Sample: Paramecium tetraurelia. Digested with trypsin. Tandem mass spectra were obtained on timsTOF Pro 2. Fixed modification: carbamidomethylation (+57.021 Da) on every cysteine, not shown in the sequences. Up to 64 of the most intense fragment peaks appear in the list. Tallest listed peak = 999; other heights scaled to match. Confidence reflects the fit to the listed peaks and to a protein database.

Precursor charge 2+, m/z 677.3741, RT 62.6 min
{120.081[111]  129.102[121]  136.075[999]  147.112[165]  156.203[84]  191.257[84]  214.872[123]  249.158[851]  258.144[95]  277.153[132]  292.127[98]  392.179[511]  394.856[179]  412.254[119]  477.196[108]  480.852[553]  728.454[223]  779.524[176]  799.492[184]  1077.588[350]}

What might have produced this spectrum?
LYDYAVQLIQK (prob. 0.99)

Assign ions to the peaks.
129.102,y1-H2O
136.075,Imm-Y
147.112,y1
249.158,a2
258.144,y2-NH3
277.153,b2
392.179,b3
412.254,AVQL internal
728.454,y6
799.492,y7
1077.588,y9

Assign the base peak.
m/z 136.075: Imm-Y, the immonium ion of tyrosine.

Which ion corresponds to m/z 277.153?
Ion b2 is the peak at m/z 277.153: the first 2 residues (LY), charge 1+.

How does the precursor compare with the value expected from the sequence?
By calculation the m/z is 677.3743, which means an error of -0.3 ppm.

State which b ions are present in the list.
b2 and b3.